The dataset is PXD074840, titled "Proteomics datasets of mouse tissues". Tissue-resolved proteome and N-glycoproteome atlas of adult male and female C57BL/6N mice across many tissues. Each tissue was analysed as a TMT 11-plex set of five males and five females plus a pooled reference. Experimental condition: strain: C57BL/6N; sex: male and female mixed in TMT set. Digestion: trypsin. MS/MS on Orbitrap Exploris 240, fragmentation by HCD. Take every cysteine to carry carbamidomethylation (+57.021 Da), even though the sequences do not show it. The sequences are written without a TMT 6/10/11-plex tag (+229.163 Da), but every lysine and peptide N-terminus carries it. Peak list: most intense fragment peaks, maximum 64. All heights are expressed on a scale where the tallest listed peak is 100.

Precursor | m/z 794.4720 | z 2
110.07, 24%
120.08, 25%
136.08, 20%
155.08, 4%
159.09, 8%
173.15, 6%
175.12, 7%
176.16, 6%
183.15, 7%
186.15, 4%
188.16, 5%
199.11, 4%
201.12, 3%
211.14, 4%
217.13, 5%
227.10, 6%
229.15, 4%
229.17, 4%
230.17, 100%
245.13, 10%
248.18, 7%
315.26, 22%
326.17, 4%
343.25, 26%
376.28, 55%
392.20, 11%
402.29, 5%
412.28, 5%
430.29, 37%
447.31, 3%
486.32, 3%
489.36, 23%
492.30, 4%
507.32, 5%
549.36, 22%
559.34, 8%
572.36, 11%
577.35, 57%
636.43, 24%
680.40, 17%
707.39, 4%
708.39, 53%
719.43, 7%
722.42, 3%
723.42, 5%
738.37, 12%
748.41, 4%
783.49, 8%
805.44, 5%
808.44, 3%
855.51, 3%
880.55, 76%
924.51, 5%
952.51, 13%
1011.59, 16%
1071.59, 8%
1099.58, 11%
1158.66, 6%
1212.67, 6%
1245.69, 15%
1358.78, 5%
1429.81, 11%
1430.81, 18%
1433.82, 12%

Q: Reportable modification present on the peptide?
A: No reportable modification.

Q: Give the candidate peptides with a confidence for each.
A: LSFMPFFLK
Conf.: 99%

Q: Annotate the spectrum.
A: 230.17 = tag ion; 880.55 = y5; 577.35 = b3; 376.28 = y1; 708.39 = b4; 430.29 = b2; 343.25 = b1; 120.08 = immonium F; 636.43 = y3; 489.36 = y2; 315.26 = a1; 549.36 = a3; 680.40 = a4; 1011.59 = y6; 1245.69 = y8; 952.51 = b6; 1099.58 = b7; 392.20 = int(PFF); 245.13 = int(PF); 783.49 = y4; 559.34 = b3-H2O; 1071.59 = a7; 1212.67 = b8; 1158.66 = y7; 402.29 = a2; 217.13 = int(PF-CO); 412.28 = b2-H2O; 805.44 = b5

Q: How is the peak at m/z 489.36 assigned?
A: mz=489.36; ion=y2; description=the last 2 residues (LK), charge 1+

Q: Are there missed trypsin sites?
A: No missed cleavages.

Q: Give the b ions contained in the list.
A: b1, b2, b3, b4, b5, b6, b7 and b8.